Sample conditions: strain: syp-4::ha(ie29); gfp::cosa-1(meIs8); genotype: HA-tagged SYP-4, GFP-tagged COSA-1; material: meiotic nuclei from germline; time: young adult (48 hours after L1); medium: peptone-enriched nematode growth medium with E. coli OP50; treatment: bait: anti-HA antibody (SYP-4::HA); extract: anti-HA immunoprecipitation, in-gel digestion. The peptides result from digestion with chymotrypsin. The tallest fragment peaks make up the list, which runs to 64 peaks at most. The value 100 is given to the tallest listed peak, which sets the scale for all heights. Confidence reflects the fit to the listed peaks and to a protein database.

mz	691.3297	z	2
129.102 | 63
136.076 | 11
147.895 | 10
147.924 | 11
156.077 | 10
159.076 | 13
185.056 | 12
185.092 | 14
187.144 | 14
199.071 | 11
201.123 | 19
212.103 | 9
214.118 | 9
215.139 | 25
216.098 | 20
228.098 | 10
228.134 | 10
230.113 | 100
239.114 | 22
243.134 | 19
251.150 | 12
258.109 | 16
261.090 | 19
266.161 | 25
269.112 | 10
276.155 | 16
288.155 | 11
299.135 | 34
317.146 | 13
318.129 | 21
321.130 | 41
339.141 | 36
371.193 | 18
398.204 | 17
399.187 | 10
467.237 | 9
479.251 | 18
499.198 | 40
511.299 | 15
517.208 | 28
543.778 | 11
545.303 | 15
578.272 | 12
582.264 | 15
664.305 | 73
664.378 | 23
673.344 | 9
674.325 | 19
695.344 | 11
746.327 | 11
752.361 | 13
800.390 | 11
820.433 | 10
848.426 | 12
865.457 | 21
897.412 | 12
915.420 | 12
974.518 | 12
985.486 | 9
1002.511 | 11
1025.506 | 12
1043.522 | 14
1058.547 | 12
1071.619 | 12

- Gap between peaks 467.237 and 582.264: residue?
  The separation is 115.027, consistent with aspartate (D) at residue mass 115.027.

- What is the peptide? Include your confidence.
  {"SNHKDLGIHTEM": "99%"}

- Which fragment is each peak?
  * 185.056 = b2-NH3
* 261.090 = y2-H2O
* 321.130 = b3-H2O
* 339.141 = b3
* 467.237 = b4
* 499.198 = y4-H2O
* 517.208 = y4
* 543.778 = b10-NH3(2+)
* 582.264 = b5
* 695.344 = b6
* 752.361 = b7
* 800.390 = y7
* 848.426 = b8-NH3
* 865.457 = b8
* 897.412 = y8-H2O
* 915.420 = y8
* 974.518 = a9
* 985.486 = b9-NH3
* 1002.511 = b9
* 1025.506 = y9-H2O
* 1043.522 = y9

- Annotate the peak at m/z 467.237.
  The ion b4 accounts for m/z 467.237: the first 4 residues (SNHK), charge 1+.

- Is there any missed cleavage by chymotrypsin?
  1 missed: after L6.